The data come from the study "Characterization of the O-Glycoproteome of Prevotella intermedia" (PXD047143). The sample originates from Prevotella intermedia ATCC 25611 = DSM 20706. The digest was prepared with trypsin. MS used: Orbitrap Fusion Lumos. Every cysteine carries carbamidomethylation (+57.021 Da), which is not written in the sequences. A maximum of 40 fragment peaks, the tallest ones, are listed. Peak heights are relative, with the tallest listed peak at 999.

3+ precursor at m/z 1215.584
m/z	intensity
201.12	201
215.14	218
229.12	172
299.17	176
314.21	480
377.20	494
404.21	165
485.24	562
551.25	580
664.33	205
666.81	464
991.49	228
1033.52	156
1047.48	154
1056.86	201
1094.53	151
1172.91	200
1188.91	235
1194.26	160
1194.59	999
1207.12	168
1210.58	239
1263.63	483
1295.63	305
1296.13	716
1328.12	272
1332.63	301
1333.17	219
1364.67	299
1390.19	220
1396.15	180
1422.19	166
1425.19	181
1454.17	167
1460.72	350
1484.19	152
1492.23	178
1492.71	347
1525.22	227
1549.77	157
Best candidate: DIANAIAANHPEAYLM(+15.99)M(+15.99)LLIDERPEEVTDMAR
P(correct): 0.60
Measured neutral mass: 3643.730 Da
Explained peaks:
y3	377.20
y9	1047.48
y11	1332.63
y11++	666.81
y23++	1396.15
b2	229.12
b5	485.24
b10	991.49
a2	201.12
parent-CH4SO+++	1194.26
int IAN	299.17